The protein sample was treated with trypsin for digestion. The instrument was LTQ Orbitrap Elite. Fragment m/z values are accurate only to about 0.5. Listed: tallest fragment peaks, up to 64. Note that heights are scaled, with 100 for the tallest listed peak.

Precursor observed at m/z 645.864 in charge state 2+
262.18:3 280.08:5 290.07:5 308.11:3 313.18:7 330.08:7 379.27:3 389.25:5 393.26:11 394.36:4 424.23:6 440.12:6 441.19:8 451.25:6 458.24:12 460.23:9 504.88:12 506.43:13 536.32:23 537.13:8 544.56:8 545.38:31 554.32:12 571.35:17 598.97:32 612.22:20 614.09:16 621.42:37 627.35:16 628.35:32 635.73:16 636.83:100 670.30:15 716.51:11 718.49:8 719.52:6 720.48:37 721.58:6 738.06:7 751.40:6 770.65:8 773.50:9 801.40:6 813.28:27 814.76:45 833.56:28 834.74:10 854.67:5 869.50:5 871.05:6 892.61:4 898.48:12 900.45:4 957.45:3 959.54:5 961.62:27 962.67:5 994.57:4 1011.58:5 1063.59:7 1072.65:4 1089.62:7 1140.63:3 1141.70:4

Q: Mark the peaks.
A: y2+ = 280.08; y3+ = 393.26; y4+ = 506.43; y5+ = 621.42; y6+ = 720.48; y7+ = 833.56; y8+ = 961.62; y9+ = 1089.62; y9++ = 545.38; b3+ = 330.08; b4+ = 458.24; b5+ = 571.35; b6+ = 670.30; b8+ = 898.48; b9+ = 1011.58; b10+ = 1140.63; y2-H2O+ = 262.18; y9-NH3+ = 1072.65; y9-H2O++ = 536.32; b3-NH3+ = 313.18; b4-NH3+ = 441.19; b5-NH3+ = 554.32; b9-NH3+ = 994.57; p-H2O++ = 636.83; y3+ isotope = 394.36; y6+ isotope = 721.58; y7+ isotope = 834.74; y8+ isotope = 962.67

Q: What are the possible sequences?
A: SNQQLVDIIEK[Label:2H(4)]
Reliability: very strong, 99%